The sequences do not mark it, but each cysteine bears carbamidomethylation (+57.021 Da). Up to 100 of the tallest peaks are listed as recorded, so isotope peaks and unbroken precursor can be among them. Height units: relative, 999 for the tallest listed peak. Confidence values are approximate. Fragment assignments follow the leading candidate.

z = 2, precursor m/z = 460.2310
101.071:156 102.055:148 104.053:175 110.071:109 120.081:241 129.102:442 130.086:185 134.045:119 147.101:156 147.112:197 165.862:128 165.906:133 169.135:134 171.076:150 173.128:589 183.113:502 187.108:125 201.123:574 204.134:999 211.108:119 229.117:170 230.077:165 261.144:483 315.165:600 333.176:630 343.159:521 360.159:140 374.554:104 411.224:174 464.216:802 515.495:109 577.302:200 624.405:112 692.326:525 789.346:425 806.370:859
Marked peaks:
imm. E: 102.055
imm. M: 104.053
y_1-H2O: 129.102
y_1-NH3: 130.086
y_1: 147.112
y_2-NH3: 187.108
internal-DL-CO: 201.123
y_2: 204.134
b_2-NH3: 211.108
internal-DL: 229.117
internal-ND: 230.077
a_3: 315.165
y_3: 333.176
b_3: 343.159
internal-DLM: 360.159
y_4: 464.216
y_5: 577.302
y_6: 692.326
y_7-NH3: 789.346
y_7: 806.370
Likeliest peptide: LNDLMEGK
Match confidence: 0.99
Mods: none
Calculated mass: 918.4481 Da
Share of listed intensity explained: 70%
Backbone bonds with an ion: 7 of 7
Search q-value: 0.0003
Organism: Bacillus amyloliquefaciens
Observed mass: 918.447 Da

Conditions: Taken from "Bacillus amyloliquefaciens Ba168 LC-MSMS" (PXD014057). Derived from Bacillus amyloliquefaciens. Recorded for this sample: strain: Ba168 (CGMCC 6462); material: culture supernatant proteins; medium: inorganic nitrogen medium (glucose, ammonium sulfate); time: 72 h; extract: ammonium sulfate precipitate, tryptic digest. enzyme=trypsin. Instrument of acquisition: Q Exactive.